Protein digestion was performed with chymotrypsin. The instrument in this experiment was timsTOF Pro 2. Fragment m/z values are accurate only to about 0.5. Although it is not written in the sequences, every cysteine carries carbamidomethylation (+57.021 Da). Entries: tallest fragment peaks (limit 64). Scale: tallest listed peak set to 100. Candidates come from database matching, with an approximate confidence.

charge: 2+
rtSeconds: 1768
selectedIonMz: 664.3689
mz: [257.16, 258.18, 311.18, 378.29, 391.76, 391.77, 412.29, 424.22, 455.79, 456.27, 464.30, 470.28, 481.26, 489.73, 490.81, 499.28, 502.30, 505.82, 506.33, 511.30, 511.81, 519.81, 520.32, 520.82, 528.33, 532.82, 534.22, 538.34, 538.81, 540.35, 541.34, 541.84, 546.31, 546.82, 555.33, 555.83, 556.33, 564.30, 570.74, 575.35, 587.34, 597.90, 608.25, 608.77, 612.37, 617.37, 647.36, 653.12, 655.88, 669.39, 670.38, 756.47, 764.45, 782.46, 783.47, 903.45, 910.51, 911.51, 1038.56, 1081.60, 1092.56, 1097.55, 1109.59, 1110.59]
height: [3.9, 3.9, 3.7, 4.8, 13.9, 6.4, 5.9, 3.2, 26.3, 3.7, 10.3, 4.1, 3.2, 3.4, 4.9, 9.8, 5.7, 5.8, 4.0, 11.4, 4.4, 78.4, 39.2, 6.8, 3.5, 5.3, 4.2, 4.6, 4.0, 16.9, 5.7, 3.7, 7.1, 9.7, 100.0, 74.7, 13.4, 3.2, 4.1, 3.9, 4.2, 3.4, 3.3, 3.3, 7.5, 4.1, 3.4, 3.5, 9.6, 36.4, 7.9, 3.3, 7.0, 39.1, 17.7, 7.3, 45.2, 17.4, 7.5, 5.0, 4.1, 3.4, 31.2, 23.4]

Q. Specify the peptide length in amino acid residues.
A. The peptide has 12 residues.

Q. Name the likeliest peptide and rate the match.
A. RGVVQELQQAIS
Chance of being right: 99%
Not ruled out: -

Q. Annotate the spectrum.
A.
546.31: y5
412.29: b4
540.35: b5
669.39: b6
782.46: b7
391.76: b7++
910.51: b8
455.79: b8++
1038.56: b9
519.81: b9++
1109.59: b10
555.33: b10++
528.33: y5-H2O
1097.55: y10-NH3
764.45: b7-H2O
1092.56: b10-NH3
1081.60: a10
541.34: b5 13C
670.38: b6 13C
783.47: b7 13C
911.51: b8 13C
1110.59: b10 13C